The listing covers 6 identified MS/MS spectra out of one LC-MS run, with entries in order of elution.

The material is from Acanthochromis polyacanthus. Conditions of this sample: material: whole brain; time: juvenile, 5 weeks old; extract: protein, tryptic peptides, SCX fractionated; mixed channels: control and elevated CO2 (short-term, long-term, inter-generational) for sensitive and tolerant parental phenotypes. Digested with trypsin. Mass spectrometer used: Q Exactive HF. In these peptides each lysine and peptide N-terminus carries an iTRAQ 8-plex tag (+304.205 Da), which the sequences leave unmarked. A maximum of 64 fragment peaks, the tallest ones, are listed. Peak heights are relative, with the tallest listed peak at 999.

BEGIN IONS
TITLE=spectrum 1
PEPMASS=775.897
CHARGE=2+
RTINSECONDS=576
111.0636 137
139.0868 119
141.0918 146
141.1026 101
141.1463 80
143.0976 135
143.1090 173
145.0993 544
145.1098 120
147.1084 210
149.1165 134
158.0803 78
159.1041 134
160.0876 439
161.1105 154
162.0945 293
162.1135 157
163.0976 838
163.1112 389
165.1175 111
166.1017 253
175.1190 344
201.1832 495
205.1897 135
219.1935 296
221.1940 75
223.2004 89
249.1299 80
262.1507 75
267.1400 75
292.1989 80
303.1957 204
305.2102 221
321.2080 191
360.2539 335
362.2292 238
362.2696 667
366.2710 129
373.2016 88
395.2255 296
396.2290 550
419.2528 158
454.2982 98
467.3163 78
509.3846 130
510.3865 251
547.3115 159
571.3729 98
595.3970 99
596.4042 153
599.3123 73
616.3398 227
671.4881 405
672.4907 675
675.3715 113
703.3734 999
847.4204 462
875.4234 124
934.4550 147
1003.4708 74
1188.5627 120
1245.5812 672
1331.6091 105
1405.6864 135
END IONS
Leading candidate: GGQQGDSPGSLSR selected as M+1 - 99%
Matched peaks:
* 175.1190 = y1+
* 262.1507 = y2+
* 305.2102 = cleaved tag
* 362.2292 = b1+
* 419.2528 = b2+
* 547.3115 = b3+
* 599.3123 = y6-NH3+
* 616.3398 = y6+
* 675.3715 = b4+
* 703.3734 = y7+
* 847.4204 = b6+
* 875.4234 = y9+
* 934.4550 = b7+
* 1003.4708 = y10+
* 1188.5627 = y12+

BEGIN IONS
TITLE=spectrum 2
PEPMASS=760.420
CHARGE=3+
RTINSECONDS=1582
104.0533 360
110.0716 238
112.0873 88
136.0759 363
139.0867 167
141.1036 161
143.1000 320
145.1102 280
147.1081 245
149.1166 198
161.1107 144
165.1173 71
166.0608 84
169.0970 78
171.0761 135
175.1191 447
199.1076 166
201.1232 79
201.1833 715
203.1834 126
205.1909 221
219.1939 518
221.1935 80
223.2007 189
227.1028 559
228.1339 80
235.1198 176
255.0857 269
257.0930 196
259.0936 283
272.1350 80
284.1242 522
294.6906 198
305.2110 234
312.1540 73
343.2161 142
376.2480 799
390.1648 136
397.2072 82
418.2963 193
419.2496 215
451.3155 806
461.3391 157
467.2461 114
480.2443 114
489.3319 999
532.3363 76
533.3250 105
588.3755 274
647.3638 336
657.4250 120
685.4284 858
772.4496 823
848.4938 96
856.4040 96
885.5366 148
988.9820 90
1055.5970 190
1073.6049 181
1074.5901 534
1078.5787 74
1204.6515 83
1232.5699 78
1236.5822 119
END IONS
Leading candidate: ALPADITSMPEYPHK selected as M+1 - 99%
Matched peaks:
* 104.0533 = imm. M
* 110.0716 = imm. H
* 136.0759 = imm. Y
* 141.1036 = internal-PA-CO
* 169.0970 = internal-PA
* 199.1076 = internal-PE-CO
* 227.1028 = internal-PE
* 235.1198 = internal-PH
* 284.1242 = internal-PAD
* 294.6906 = y2++
* 305.2110 = cleaved tag
* 343.2161 = y3++
* 376.2480 = b1+
* 390.1648 = internal-PEY
* 397.2072 = internal-LPAD
* 451.3155 = y1+
* 461.3391 = a2+
* 489.3319 = b2+
* 588.3755 = y2+
* 657.4250 = b4+
* 685.4284 = y3+
* 772.4496 = b5+
* 848.4938 = y4+
* 885.5366 = b6+
* 1055.5970 = b8-H2O+
* 1073.6049 = b8+
* 1074.5901 = y6+
* 1204.6515 = b9+

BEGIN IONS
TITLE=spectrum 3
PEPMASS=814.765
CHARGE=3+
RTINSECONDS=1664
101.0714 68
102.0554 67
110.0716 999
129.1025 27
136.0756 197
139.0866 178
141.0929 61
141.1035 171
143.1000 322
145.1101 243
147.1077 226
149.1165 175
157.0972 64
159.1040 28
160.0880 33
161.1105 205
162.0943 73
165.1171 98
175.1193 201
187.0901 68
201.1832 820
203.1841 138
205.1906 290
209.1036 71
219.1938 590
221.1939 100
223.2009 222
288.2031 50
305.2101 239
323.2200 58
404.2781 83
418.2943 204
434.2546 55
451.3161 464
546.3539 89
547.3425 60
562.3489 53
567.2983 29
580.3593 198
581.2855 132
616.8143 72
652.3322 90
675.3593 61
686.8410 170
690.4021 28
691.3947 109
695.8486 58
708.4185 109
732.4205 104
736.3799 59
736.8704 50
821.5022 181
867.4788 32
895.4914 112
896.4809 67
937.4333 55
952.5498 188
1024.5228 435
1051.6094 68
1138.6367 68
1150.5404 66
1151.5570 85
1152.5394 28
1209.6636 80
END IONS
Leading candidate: LQEGYEHAASVMLQEK selected as M+1 - 99%
Matched peaks:
* 101.0714 = imm. Q
* 102.0554 = imm. E
* 110.0716 = imm. H
* 136.0756 = imm. Y
* 209.1036 = internal-HA
* 305.2101 = cleaved tag
* 418.2943 = b1+
* 451.3161 = y1+
* 546.3539 = b2+
* 562.3489 = y2-H2O+
* 580.3593 = y2+
* 581.2855 = b7++
* 616.8143 = b8++
* 652.3322 = b9++
* 686.8410 = b10-H2O++
* 690.4021 = y3-H2O+
* 691.3947 = y3-NH3+
* 695.8486 = b10++
* 708.4185 = y3+
* 732.4205 = b4+
* 736.3799 = b11-H2O++
* 736.8704 = b11-NH3++
* 821.5022 = y4+
* 895.4914 = b5+
* 952.5498 = y5+
* 1024.5228 = b6+
* 1051.6094 = y6+
* 1138.6367 = y7+
* 1209.6636 = y8+

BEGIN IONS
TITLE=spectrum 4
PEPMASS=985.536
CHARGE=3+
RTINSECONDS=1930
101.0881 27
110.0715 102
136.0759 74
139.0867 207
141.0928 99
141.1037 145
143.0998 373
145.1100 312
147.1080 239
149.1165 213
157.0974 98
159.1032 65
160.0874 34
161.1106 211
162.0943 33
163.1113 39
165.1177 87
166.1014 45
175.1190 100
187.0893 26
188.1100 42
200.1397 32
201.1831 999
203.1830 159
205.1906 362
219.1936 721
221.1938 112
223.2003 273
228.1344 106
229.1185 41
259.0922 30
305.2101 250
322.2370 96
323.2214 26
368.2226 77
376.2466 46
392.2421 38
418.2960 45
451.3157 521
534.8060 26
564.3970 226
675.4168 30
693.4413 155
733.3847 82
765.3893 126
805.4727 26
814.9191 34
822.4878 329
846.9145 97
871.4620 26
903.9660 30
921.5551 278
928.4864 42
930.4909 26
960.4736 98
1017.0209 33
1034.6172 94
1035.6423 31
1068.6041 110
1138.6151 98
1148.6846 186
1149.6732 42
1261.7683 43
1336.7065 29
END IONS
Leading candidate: SKEDAM[Oxidation]NEYINLVEELK selected as M+1 - 99%
Matched peaks:
* 136.0759 = imm. Y
* 305.2101 = cleaved tag
* 392.2421 = b1+
* 451.3157 = y1+
* 534.8060 = b4++
* 564.3970 = y2+
* 693.4413 = y3+
* 765.3893 = b8++
* 805.4727 = y4-NH3+
* 822.4878 = y4+
* 846.9145 = b9++
* 921.5551 = y5+
* 960.4736 = b11++
* 1017.0209 = b12++
* 1034.6172 = y6+
* 1068.6041 = b4+
* 1148.6846 = y7+
* 1261.7683 = y8+

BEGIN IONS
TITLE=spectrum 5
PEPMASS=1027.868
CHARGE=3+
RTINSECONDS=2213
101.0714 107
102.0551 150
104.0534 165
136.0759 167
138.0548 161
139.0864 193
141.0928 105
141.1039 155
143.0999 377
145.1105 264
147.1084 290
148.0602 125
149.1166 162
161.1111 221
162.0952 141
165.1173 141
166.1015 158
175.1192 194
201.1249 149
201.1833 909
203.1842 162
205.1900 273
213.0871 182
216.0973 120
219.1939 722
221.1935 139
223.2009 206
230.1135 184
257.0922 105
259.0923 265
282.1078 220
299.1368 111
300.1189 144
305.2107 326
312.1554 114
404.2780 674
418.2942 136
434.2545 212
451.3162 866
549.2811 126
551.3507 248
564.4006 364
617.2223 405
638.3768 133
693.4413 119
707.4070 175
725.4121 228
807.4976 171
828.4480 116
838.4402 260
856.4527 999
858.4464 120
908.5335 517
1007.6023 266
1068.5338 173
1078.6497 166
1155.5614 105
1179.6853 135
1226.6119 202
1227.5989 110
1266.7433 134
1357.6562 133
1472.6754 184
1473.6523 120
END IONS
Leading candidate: VFSSMPDSAMDLTQSTAVTNELK selected as M+1 - 98%
Matched peaks:
* 101.0714 = imm. Q
* 102.0551 = imm. E
* 104.0534 = imm. M
* 201.1249 = internal-VT
* 213.0871 = internal-PD
* 216.0973 = internal-QS
* 230.1135 = internal-TQ
* 282.1078 = internal-PDS-H2O
* 300.1189 = internal-PDS
* 305.2107 = cleaved tag
* 404.2780 = b1+
* 451.3162 = y1+
* 551.3507 = b2+
* 564.4006 = y2+
* 617.2223 = internal-PDSAMD
* 638.3768 = b3+
* 693.4413 = y3+
* 707.4070 = b4-H2O+
* 725.4121 = b4+
* 807.4976 = y4+
* 838.4402 = b5-H2O+
* 856.4527 = b5+
* 908.5335 = y5+
* 1007.6023 = y6+
* 1068.5338 = b7+
* 1078.6497 = y7+
* 1155.5614 = b8+
* 1179.6853 = y8+
* 1226.6119 = b9+
* 1266.7433 = y9+
* 1357.6562 = b10+
* 1472.6754 = b11+

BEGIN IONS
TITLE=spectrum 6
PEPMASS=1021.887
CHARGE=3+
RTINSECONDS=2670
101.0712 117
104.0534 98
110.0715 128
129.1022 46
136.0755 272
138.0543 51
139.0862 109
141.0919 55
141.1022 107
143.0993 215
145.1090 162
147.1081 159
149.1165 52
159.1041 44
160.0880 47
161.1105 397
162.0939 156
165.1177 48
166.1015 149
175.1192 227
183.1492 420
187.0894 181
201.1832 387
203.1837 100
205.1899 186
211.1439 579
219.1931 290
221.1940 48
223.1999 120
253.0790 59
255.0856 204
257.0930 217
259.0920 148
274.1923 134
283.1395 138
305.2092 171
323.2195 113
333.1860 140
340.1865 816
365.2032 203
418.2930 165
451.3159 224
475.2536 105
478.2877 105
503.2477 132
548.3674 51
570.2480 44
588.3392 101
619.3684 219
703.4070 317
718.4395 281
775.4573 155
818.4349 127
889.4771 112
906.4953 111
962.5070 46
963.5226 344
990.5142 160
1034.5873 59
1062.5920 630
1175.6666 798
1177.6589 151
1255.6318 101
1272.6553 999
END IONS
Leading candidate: SNLVGMGVIPLEYLPGQTADSLGLTGR selected as M+1 - 99%
Matched peaks:
* 101.0712 = imm. Q
* 104.0534 = imm. M
* 136.0755 = imm. Y
* 175.1192 = y1+
* 183.1492 = internal-IP-CO
* 211.1439 = internal-IP
* 283.1395 = internal-PGQ
* 305.2092 = cleaved tag
* 333.1860 = y3+
* 340.1865 = internal-PLE
* 478.2877 = a2+
* 503.2477 = internal-PLEY
* 570.2480 = internal-PGQTAD
* 619.3684 = b3+
* 703.4070 = y7+
* 718.4395 = b4+
* 775.4573 = b5+
* 818.4349 = y8+
* 889.4771 = y9+
* 906.4953 = b6+
* 963.5226 = b7+
* 990.5142 = y10+
* 1034.5873 = a8+
* 1062.5920 = b8+
* 1175.6666 = b9+
* 1255.6318 = y13-NH3+
* 1272.6553 = y13+